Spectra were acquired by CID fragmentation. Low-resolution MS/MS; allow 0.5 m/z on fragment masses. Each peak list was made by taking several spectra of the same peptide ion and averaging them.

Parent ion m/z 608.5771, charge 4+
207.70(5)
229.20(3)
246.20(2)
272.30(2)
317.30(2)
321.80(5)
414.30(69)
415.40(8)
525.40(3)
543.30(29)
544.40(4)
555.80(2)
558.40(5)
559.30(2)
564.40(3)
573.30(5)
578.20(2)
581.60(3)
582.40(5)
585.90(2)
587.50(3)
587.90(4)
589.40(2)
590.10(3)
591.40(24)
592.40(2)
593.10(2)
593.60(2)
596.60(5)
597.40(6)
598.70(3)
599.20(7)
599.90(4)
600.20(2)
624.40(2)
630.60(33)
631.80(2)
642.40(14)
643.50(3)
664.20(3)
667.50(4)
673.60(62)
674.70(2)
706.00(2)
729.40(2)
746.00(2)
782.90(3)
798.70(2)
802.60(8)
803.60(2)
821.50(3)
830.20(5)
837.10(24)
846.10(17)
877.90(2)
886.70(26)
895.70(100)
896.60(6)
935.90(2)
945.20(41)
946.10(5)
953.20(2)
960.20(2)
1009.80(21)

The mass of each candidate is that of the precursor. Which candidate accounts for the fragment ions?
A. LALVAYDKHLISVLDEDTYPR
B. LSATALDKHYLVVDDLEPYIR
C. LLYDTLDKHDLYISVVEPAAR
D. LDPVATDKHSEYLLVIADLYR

C, sequence LLYDTLDKHDLYISVVEPAAR. For the b and y ions, the match counts are 5 for A, 7 for B, 21 for C and 3 for D.

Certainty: 0.99
Identified fragments: 317.30 = y3, 414.30 = y4, 207.70 = y4(2+), 543.30 = y5, 642.40 = y6, 321.80 = y6(2+), 802.60 = b13(2+), 846.10 = b14(2+), 895.70 = b15(2+), 945.20 = b16(2+), 630.60 = b16(3+), 1009.80 = b17(2+), 673.60 = b17(3+), 229.20 = y2-17, 525.40 = y5-18, 624.40 = y6-18, 837.10 = b14-18(2+), 886.70 = b15-18(2+), 591.40 = b15-18(3+), 415.40 = y4 13C, 544.40 = y5 13C, 643.50 = y6 13C